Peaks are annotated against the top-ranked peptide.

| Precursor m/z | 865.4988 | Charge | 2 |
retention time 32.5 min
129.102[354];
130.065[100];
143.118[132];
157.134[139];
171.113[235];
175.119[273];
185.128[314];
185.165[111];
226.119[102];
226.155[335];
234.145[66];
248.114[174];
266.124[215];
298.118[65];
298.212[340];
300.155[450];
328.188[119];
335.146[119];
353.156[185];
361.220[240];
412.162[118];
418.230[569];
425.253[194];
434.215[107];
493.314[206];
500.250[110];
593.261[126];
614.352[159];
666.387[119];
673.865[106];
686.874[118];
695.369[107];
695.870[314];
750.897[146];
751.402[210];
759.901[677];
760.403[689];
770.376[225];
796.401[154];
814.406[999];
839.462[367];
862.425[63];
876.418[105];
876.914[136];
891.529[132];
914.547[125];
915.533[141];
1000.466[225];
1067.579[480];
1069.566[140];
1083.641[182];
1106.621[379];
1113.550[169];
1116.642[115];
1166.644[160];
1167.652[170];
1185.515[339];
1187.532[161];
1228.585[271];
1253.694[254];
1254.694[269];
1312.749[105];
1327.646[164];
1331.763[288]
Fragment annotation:
  418.230 y4
  300.155 b3
  1106.621 y11
  839.462 y8
  129.102 y1-H2O
  1331.763 y13
  171.113 b2
  493.314 int(PKPAV)
  614.352 y6
  891.529 b9
  143.118 a2
  666.387 y13²⁺
  1116.642 b11
  234.145 y2
Possible peptides:
1. GLEVPKPAVPQPVPSSK | 0.99
Precursor error: +3.3 ppm
Backbone bonds with an ion: 8 of 16
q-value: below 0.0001
From protein: Polycomb group RING finger protein 6 (PCGF6, Q9BYE7)
Residues: 218-234
Protein's organism: Homo sapiens
Order taken from the database: G1-L2, P5-K6, P7-V9, P10-Q11, P12-V13, P14-S15, S16-K17

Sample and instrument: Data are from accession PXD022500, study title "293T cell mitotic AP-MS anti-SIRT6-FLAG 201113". Taxon: Homo sapiens. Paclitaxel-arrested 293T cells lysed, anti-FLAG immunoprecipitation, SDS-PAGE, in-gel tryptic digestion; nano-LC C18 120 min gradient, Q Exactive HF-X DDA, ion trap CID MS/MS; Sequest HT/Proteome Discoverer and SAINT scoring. Conditions of this sample: strain: HEK293T; material: cells; treatment: paclitaxel (mitotic arrest); time: mitosis; medium: DMEM with 10% fetal bovine serum; extract: anti-FLAG immunoprecipitation, in-gel digest. Digested with trypsin. Fragmentation was carried out by HCD.